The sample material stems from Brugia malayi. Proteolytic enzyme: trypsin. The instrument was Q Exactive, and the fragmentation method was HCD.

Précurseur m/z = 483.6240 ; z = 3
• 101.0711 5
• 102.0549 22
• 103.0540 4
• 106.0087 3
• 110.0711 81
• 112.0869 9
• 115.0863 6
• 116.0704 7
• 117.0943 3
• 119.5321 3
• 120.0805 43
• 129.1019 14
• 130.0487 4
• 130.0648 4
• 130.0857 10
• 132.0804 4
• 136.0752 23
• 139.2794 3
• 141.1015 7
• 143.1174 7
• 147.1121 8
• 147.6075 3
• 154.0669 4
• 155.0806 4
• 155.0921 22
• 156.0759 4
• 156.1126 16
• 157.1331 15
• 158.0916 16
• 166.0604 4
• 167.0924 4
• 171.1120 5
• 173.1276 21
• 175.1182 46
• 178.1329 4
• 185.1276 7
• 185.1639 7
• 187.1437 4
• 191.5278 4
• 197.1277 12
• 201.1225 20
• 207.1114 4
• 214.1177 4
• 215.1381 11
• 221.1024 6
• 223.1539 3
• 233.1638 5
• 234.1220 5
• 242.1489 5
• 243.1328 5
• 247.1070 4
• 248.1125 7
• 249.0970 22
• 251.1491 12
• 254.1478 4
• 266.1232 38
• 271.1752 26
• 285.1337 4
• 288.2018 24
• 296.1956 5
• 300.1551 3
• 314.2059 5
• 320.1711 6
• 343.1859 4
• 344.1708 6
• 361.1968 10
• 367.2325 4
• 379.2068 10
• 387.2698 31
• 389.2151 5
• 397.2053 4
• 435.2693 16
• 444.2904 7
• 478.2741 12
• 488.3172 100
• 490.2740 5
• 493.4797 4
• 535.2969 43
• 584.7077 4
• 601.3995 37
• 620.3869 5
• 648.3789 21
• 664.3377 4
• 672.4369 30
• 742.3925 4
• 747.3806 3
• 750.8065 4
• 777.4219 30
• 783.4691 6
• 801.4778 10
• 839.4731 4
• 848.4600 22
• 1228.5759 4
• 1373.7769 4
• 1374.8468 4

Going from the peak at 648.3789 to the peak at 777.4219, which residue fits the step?
A difference of 129.0430 is observed; it matches glutamate (E), residue mass 129.0426.

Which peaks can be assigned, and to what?
mz,ion
175.1182,y1
288.2018,y2
387.2698,y3
488.3172,y4
601.3995,y5
672.4369,y6
801.4778,y7
266.1232,b2
379.2068,b3
478.2741,b4
535.2969,b5
648.3789,b6
777.4219,b7
389.2151,b7^2
848.4600,b8
158.0916,y1-17
271.1752,y2-17
783.4691,y7-18
248.1125,b2-18
249.0970,b2-17
361.1968,b3-18
620.3869,a6
143.1174,internal GL-28
157.1331,internal AI-28
171.1120,internal GL
173.1276,internal TV-28
185.1276,internal AI
187.1437,internal IT-28
197.1277,internal IT-18
201.1225,internal TV
215.1381,internal IT
242.1489,internal QL
243.1328,internal LE
296.1956,internal ITV-18
300.1551,internal GLE
314.2059,internal ITV
101.0711,imm. Q
102.0549,imm. E
110.0711,imm. H
112.0869,imm. R-17

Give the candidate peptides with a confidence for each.
1. HQLVGLEAITVLR (confidence 99%)

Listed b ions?
b2, b3, b4, b5, b6, b7 and b8.

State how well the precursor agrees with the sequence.
The error is -0.6 ppm, given a calculated m/z of 483.6243.

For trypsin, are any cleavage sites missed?
Zero missed sites.

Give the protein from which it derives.
BMA-UNC-44, isoform h (Bma-unc-44, A0A0J9XLP7), residues 1506 to 1518 (other genes whose proteins hold it: 3).